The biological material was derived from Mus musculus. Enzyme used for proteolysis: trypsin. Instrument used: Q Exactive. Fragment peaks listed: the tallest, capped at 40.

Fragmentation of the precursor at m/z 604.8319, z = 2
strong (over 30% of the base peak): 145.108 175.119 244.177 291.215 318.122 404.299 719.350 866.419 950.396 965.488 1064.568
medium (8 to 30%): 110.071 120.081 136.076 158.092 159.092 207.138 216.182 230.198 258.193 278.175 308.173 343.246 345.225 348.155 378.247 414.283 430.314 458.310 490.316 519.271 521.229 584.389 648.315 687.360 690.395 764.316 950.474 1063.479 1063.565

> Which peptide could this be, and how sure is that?
(+144.10)-VVFAELAC(+57.02)R
Probability correct: 0.99
Alternative assignments: none in contention

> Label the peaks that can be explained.
cleaved tag 145.108; y8 965.488; y7 866.419; y1 175.119; b1 244.177; y6 719.350; y2-NH3 318.122; y4 519.271; a1 216.182; b5 690.395; b2 343.246; Imm-F 120.081; y5 648.315; y1-NH3 158.092; b3 490.316; FAE internal 348.155

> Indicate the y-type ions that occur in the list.
y1, y4, y5, y6, y7 and y8.